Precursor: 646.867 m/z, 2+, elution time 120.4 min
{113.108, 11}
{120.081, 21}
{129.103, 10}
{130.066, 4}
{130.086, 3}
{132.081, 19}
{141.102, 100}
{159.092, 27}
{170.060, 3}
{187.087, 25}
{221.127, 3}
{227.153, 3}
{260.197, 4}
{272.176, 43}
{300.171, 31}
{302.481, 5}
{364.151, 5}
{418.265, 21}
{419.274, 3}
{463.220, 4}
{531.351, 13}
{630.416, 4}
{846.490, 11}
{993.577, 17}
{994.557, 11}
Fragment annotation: 260.197 y2 | 418.265 y4 | 531.351 y5 | 630.416 y6 | 846.490 y8 | 993.577 y9 | 300.171 b2 | 129.103 y1-18 | 130.086 y1-17 | 272.176 a2 | 364.151 internal-FTD | 463.220 internal-FTDV | 120.081 immonium F | 159.092 immonium W
Shortlist:
1) LWFTDVIGTLK [high]
Formula: C63H97N13O16
Residues whose order the peaks leave open: L1-W2, T4-D5, G8-T9, L10-K11

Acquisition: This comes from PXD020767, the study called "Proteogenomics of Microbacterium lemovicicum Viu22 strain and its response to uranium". The sample was obtained from Microbacterium sp. LEw-1055. The sample: strain: Viu22. Protease: trypsin. Measurements were performed with Q Exactive HF as the instrument.